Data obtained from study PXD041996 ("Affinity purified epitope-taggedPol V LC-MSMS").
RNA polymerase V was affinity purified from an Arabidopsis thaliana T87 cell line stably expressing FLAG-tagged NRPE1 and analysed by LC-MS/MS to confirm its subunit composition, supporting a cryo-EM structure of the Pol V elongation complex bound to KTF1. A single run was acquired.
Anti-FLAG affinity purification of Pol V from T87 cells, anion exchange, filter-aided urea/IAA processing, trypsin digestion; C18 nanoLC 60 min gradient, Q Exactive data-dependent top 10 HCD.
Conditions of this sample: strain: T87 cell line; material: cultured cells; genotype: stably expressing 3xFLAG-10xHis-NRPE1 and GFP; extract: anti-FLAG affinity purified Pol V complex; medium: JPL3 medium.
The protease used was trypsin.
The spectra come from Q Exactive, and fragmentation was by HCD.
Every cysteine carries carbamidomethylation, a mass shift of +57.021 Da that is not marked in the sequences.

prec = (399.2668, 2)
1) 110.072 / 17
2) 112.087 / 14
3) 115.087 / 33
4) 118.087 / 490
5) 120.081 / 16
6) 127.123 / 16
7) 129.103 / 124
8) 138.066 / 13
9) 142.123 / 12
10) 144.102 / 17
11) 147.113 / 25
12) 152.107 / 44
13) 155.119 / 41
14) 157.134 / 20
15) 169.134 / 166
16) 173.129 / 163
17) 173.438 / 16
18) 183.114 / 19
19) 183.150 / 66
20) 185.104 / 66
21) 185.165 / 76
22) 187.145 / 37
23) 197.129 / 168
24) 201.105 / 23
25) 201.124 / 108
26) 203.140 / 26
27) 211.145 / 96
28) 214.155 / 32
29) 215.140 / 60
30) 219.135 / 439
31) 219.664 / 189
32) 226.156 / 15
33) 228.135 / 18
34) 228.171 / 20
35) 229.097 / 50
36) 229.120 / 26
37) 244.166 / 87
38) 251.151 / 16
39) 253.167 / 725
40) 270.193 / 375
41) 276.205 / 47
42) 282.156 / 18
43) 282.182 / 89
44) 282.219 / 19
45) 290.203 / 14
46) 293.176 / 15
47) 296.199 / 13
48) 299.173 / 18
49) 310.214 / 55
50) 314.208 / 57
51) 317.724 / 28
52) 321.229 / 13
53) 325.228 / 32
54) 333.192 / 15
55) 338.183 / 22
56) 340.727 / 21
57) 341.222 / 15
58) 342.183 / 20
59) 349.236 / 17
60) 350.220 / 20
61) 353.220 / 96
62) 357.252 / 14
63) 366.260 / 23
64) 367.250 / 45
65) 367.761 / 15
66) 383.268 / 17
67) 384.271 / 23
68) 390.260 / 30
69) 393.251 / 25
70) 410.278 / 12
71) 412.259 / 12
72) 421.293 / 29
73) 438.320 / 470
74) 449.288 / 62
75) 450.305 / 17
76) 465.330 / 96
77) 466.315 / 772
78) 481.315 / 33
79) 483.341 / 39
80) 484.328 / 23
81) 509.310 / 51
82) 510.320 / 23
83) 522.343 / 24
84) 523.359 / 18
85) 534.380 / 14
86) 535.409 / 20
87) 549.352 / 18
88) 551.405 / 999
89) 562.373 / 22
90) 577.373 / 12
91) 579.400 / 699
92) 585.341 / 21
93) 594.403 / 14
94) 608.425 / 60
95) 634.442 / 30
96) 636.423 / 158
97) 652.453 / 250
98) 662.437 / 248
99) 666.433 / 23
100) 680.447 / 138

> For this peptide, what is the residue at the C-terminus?
Valine, V.

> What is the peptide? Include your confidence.
IRPVLTV 95%

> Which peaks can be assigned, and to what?
  118.087 y1+
  219.135 y2+
  270.193 b2+
  367.250 b3+
  466.315 b4+
  579.400 b5+
  290.203 b5++
  680.447 b6+
  340.727 b6++
  201.124 y2-H2O+
  314.208 y3-H2O+
  666.433 y6-H2O+
  253.167 b2-NH3+
  349.236 b3-H2O+
  350.220 b3-NH3+
  449.288 b4-NH3+
  562.373 b5-NH3+
  662.437 b6-H2O+
  438.320 a4+
  551.405 a5+
  652.453 a6+
  390.260 p-H2O++
  169.134 int. PV-CO
  187.145 int. LT-CO
  197.129 int. PV
  215.140 int. LT
  310.214 int. PVL
  112.087 imm R-NH3

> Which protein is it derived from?
Elongation factor 2 (LOS1, Q9ASR1), residues 151 to 157; the same sequence is also encoded elsewhere (other genes: 5).

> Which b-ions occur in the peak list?
b2, b3, b4, b5 and b6.

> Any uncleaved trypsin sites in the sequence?
None present.

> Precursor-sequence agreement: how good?
The calculated m/z comes out at 399.2658, for an error of +2.5 ppm.